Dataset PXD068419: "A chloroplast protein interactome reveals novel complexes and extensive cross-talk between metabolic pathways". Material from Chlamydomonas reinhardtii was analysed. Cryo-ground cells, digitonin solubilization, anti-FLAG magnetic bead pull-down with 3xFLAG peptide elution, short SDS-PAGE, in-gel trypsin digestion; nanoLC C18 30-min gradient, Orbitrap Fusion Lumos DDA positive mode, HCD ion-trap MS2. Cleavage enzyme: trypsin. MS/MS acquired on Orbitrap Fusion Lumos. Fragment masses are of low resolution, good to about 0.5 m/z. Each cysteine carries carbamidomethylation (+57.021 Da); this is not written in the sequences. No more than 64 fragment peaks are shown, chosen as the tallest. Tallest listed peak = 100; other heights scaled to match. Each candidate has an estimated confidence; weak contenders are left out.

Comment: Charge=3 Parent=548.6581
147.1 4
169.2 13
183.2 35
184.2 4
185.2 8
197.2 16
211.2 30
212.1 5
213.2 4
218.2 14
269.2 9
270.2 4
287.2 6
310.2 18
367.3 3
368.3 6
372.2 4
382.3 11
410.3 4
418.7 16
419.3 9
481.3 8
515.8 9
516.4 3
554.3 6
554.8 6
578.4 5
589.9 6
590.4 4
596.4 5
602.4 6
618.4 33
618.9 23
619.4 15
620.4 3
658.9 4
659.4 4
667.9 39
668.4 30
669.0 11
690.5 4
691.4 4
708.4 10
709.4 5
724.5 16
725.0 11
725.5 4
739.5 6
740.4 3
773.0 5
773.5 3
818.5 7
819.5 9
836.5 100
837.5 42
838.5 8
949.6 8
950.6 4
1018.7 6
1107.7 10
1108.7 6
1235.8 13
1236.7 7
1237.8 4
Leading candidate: VPLVGAGTIPHRVEAK
Confidence: 99%
Competing matches: none
Modifications: none
Elemental formula: C74H126N22O20
Theoretical neutral mass: 1642.9519 Da
Intensity explained: 58%
Backbone bonds with an ion: 12 of 15
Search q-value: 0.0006
Measured neutral mass: 1642.952 Da
Annotated peaks: 836.5: y7; 837.5: y7 M+1; 667.9: y13++; 618.4: y12++; 310.2: b3; 724.5: y14++; 418.7: y7++; 197.2: b2; 218.2: y2; 169.2: a2; 1235.8: y12; 1107.7: y10; 819.5: y7-NH3; 515.8: y15+++; 269.2: b6++; 949.6: y8; 818.5: y7-H2O; 1236.7: y12 M+1; 1108.7: y10 M+1; 739.5: y6; 602.4: y5; 554.3: y10++; 589.9: y11++; 773.0: y15++; 950.6: y8 M+1; 147.1: y1; 658.9: y13-H2O++